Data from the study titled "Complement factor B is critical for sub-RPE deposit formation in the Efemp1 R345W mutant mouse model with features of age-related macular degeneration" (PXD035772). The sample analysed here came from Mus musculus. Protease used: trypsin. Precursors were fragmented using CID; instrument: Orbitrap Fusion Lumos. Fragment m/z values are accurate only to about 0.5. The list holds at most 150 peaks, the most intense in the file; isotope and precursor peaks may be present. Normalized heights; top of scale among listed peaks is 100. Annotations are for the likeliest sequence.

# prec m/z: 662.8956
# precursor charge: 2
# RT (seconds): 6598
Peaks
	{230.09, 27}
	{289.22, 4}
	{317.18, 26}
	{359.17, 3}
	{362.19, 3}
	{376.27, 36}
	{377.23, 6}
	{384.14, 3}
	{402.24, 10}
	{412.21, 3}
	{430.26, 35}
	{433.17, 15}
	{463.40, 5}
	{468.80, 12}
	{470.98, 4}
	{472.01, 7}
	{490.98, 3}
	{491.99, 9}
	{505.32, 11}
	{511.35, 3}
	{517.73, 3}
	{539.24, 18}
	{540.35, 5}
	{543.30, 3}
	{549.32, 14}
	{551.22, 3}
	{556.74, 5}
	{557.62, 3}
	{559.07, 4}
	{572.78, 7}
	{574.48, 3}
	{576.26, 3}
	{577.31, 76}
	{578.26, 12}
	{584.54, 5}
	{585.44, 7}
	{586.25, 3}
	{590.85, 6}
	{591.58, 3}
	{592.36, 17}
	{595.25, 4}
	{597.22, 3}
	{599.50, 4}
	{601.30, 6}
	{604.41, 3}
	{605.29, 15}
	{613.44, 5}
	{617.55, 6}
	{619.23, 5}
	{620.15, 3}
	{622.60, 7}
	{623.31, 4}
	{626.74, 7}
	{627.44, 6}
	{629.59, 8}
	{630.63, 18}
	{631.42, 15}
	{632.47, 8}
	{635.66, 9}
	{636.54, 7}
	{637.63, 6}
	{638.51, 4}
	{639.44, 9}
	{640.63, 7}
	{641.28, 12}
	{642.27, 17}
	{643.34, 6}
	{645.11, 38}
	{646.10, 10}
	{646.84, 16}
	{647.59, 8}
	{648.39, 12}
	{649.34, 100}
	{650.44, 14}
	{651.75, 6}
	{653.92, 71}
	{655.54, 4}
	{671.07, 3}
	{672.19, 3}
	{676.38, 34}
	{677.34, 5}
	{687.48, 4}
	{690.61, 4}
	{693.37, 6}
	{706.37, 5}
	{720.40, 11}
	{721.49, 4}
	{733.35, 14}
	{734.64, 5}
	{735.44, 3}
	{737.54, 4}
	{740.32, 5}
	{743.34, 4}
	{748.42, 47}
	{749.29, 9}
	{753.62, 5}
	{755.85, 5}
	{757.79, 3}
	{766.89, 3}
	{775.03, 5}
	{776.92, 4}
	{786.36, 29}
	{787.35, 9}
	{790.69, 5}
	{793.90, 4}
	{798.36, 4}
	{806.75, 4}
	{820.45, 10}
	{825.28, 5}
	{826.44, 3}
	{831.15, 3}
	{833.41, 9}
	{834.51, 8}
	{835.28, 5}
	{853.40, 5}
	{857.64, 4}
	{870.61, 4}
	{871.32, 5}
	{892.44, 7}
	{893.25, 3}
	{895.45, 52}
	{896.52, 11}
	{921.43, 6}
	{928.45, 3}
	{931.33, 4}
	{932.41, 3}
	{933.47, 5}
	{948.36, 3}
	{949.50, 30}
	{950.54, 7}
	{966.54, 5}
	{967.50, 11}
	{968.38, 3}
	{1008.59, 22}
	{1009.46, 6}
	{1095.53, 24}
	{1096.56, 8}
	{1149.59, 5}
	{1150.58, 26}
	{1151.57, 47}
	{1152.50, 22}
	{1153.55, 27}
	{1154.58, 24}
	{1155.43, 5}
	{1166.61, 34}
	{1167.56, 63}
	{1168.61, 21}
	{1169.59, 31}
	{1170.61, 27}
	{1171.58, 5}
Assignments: a1 at 289.22; b1 at 317.18; y1 at 376.27; y1 M+1 at 377.23; a2 at 402.24; b2-H2O at 412.21; b2 at 430.26; y2 at 505.32; a3 at 549.32; b3 at 577.31; b3 M+1 at 578.26; y3 at 592.36; a4 at 648.39; y4 at 649.34; y4 M+1 at 650.44; p-H2O(2+) at 653.92; b4 at 676.38; b4 M+1 at 677.34; b5 at 733.35; y5 at 748.42; y5 M+1 at 749.29; b6 at 820.45; y6 at 895.45; y6 M+1 at 896.52; b7 at 949.50; b7 M+1 at 950.54; y7 at 1008.59; y7 M+1 at 1009.46
Candidate: [TMT6plex]-SLFVGSEK[TMT6plex] (almost certain)
Mods: a TMT 6/10/11-plex tag on the N-terminus and a TMT 6/10/11-plex tag on K8
Molecular formula: C55[13C]8H103N11[15N]2O17
Theoretical neutral mass: 1323.7804 Da
Share of listed intensity explained: 39%
Bonds covered: 7 of 7
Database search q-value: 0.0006
Protein: Voltage-dependent calcium channel subunit alpha-2/delta-4 (Cacna2d4, Q5RJF7)
Position in protein: 749-756
Organism: Mus musculus
Residues whose order the peaks leave open: none